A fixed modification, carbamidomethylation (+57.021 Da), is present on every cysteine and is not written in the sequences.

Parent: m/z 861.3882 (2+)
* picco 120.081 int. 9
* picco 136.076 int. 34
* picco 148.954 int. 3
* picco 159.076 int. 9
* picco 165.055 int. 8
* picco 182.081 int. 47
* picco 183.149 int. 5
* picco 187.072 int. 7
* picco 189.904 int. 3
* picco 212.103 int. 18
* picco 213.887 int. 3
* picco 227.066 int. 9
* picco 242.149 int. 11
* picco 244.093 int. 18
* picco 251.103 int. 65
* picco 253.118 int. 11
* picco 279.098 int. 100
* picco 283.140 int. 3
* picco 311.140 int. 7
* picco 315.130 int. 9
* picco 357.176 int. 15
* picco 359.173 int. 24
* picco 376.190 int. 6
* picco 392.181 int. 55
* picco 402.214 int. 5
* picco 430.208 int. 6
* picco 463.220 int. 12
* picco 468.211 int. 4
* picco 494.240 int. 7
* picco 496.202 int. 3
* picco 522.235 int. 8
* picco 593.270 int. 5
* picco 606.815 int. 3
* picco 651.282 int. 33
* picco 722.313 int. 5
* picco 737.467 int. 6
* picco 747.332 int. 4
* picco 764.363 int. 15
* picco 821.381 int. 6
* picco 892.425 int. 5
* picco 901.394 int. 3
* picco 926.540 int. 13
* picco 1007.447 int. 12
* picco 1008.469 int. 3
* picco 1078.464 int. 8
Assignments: 182.08: y1 +Y | 253.12: y2 +A | 496.20: y4 +QD | 901.39: y7 +YEI | 279.10: b2 +DY | 392.18: b3 +I | 463.22: b4 +A | 821.38: b7 +PNF | 251.10: a2 | 159.08: int. DA-28 | 187.07: int. DA | 212.10: int. PN | 242.15: int. IQ | 244.09: int. QD | 283.14: int. APN | 311.14: int. FY | 315.13: int. QDA | 357.18: int. IQD | 359.17: int. PNF | 430.21: int. APNF | 522.24: int. PNFY | 764.36: int. PNFYEI | 120.08: immonium F | 136.08: immonium Y
ID: DYIAPNFYEIQDAY
Reliability: high, 99%
PTMs: none
Calculated mass: 1720.7621 Da
Explained intensity: 77%
Cleavages seen: 7 of 13
Source protein: NAD(P)H-quinone oxidoreductase subunit J, chloroplastic (ndhJ, P56754)
Position in protein: 145-158

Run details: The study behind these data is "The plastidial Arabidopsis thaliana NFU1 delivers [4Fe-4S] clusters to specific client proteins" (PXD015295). The sample originates from Arabidopsis thaliana. Sample conditions: material: seedlings; time: 14 days; extract: anti-GFP co-immunoprecipitate. Proteolytic enzyme: trypsin. For these measurements the instrument was Q Exactive. Fragment m/z values are singly charged equivalents where a charge could be assigned, and as recorded otherwise.